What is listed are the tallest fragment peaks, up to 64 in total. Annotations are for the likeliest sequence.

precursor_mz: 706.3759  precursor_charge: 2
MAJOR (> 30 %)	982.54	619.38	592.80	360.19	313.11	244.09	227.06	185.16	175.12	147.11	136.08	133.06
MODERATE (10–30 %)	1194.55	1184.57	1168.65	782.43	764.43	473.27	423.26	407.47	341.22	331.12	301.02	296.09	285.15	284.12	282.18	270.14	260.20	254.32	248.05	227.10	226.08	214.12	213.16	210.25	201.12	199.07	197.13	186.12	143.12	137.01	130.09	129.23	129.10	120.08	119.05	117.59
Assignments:
m/z 147.11: y1 +K
m/z 260.20: y2 +L
m/z 423.26: y3 +Y
m/z 619.38: y5 +PV
m/z 782.43: y6 +Y
m/z 1168.65: y10
m/z 244.09: b2 +DQ
m/z 331.12: b3 +S
m/z 129.10: y1-H2O
m/z 130.09: y1-NH3
m/z 226.08: b2-H2O
m/z 227.06: b2-NH3
m/z 313.11: b3-H2O
m/z 197.13: int(PV)
m/z 201.12: int(VT)
m/z 360.19: int(VYP)
m/z 473.27: int(PVYL)
m/z 136.08: Y immonium
Putative IDs:
- DQSVTVYPVYLK | 0.99
Monoisotopic mass: 1410.7395 Da | Precursor error: -1.6 ppm | Bond coverage: 7 of 11 | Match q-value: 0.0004 | Species: Nitrospira moscoviensis | Residues the ladder does not order: D1-Q2, V4-V6, P8-V9

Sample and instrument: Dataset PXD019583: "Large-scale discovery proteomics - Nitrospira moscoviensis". The specimen is from Nitrospira moscoviensis. Recorded for this sample: run type: fraction series; strain: M-1; genome: NZ_CP011801.1; material: cells; medium: NOB mineral salts medium with nitrite; setting: membrane bioreactor, steady state; extract: soluble protein fraction, high pH reversed-phase fractionated; fraction: high pH fraction 3. Proteins were subjected to digestion with trypsin. Instrument: Q Exactive.